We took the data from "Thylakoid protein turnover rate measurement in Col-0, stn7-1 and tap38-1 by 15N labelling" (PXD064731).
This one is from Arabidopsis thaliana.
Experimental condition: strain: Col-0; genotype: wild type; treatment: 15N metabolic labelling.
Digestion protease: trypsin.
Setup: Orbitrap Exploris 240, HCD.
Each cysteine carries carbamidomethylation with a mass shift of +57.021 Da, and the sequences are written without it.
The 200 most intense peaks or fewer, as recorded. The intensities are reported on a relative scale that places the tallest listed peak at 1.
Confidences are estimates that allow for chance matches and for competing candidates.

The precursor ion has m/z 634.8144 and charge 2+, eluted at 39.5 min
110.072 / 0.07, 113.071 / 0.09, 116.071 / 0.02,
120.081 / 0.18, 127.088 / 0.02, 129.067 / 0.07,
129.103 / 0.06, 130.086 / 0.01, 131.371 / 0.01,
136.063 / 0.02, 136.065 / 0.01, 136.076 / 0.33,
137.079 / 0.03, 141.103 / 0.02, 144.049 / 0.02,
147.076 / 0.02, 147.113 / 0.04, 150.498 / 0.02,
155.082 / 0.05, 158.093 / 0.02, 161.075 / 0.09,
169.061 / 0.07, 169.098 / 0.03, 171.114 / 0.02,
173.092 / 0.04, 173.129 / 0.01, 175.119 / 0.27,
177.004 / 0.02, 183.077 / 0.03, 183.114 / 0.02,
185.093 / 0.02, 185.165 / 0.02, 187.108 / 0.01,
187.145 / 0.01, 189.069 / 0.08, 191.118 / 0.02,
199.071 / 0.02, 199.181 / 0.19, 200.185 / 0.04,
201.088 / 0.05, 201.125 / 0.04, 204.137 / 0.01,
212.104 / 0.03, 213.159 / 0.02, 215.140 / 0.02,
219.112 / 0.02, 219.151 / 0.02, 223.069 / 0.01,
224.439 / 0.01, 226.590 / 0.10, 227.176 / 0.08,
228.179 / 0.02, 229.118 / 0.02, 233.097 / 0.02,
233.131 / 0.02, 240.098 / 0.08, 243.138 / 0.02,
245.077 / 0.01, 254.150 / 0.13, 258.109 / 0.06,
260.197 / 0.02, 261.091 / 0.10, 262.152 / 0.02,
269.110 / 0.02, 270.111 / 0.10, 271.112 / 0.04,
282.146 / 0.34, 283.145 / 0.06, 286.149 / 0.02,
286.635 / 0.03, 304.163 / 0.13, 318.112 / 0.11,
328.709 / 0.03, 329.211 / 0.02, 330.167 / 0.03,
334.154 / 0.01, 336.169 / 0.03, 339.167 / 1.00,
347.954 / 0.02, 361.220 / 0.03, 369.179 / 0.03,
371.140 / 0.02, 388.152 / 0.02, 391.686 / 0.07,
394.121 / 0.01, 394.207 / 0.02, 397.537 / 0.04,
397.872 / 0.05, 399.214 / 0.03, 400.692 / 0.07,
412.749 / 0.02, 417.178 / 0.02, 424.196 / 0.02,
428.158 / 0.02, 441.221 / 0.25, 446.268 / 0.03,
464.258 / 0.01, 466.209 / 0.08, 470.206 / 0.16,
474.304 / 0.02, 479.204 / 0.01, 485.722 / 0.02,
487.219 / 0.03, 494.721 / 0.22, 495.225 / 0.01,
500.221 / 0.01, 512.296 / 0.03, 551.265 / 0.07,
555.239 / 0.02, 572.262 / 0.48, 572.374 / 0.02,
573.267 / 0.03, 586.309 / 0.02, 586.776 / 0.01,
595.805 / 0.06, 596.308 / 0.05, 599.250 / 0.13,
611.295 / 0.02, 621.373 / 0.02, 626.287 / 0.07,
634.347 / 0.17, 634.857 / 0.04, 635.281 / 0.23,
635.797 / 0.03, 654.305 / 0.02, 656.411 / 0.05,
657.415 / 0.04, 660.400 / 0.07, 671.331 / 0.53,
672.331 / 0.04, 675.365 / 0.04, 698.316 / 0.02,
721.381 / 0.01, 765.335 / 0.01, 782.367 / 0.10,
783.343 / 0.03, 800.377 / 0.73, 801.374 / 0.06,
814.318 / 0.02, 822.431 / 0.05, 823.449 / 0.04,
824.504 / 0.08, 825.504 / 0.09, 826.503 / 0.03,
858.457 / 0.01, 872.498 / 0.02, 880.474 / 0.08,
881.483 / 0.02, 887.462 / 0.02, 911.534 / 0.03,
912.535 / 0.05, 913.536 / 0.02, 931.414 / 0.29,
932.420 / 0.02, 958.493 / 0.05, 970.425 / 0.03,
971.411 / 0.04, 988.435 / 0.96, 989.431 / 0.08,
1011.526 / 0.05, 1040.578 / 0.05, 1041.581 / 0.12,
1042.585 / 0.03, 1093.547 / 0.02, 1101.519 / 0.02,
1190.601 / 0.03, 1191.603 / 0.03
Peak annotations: 147.11 is y1, 260.20 is y2, 446.27 is y4, 660.40 is y6, 823.45 is y7, 880.47 is y8, 1011.53 is y9, 258.11 is b2, 129.10 is y1-H2O, 130.09 is y1-NH3, 240.10 is b2-H2O, 371.14 is b3-H2O, 428.16 is b4-H2O, 136.08 is immonium Y, 137.08 is immonium Y 13C, 881.48 is y8 13C
Rank 1: EQMGYTIDALK, probability 90%
Modified residues: none | Error: +1.9 ppm | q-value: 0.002 | Observed mass: 1267.614 Da